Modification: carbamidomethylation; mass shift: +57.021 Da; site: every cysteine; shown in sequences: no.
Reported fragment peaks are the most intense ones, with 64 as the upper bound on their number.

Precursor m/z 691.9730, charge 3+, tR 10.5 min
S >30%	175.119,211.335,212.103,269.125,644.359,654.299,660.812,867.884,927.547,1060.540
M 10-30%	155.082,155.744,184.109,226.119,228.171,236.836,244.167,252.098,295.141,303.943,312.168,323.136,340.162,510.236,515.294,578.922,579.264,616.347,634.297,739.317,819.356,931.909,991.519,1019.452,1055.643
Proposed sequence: NPGAPNCDKTGCGETPKN[+0.9840]R 0.90
PTMs: deamidation on N18 | Elemental formula: C81H132N28O32S2 | Theoretical neutral mass: 2072.9004 Da | Mass error: -1.5 ppm | Intensity explained: 50% | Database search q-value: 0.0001 | Observed mass: 2072.897 Da | Residues the ladder does not order: N1-P2, N6-T10, G11-E14, P16-N18
Fragment matches: {"155.08": "int(PG)", "175.12": "y1", "184.11": "a2", "212.10": "b2", "226.12": "int(PGA)", "252.10": "b3-NH3", "269.13": "b3", "312.17": "a4", "323.14": "b4-NH3", "340.16": "b4", "510.24": "y9^2+", "515.29": "y4", "616.35": "y5", "819.36": "y14^2+", "867.88": "y15^2+", "931.91": "y17^2+", "1019.45": "y9"}

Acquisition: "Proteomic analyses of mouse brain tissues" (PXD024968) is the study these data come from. The specimen is from Mus musculus. Digestion protease: trypsin. Fragment spectra were generated by HCD and measured on Q Exactive HF.